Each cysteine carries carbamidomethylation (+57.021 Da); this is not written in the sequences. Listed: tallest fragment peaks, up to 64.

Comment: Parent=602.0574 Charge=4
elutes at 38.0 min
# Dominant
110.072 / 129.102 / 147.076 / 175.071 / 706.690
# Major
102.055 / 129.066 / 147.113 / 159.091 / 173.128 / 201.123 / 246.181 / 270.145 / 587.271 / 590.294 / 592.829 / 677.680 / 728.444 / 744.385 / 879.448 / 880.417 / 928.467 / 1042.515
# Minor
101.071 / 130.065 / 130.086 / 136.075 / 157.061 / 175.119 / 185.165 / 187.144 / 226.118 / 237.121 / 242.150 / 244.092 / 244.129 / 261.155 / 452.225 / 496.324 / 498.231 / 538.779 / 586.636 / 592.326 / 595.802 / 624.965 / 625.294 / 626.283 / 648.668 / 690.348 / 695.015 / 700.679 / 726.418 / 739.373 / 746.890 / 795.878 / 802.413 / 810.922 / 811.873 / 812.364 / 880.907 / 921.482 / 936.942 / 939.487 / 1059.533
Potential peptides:
1. SSISSSVHQISLHNSDTEHIVK (0.99)
Precursor error: +0.9 ppm
Share of listed intensity explained: 66%
Bond coverage: 15 of 21
Protein's organism: Homo sapiens
Measured neutral mass: 2404.200 Da
Residues whose order the peaks leave open: S6-V7, S11-L12, S15-D16, T17-E18, H19-I20
Peak assignments: imm Q 101.071, imm E 102.055, imm H 110.072, y1-H2O 129.102, y1-NH3 130.086, a2 147.076, y1 147.113, b2-H2O 157.061, internal SI-CO 173.128, b2 175.071, internal SI 201.123, internal QI 242.150, y2 246.181, b3-H2O 270.145, internal SVHQ 452.225, y4 496.324, y15^3 586.636, y10^2 590.294, y17^3 648.668, y18^3 677.680, y12^2 690.348, y19^3 706.690, y6 726.418, b14^2 739.373, y20^3 744.385, y13^2 746.890, y14-NH3^2 802.413, y14^2 810.922, y15^2 879.448, y8 928.467, y9 1042.515, y19^2 1059.533

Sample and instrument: This sample is of Homo sapiens origin. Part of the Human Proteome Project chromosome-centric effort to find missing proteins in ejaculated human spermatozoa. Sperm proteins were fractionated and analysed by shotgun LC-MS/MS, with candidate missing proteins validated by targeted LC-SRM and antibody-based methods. The protease used was trypsin. The experiment used HCD for fragmentation.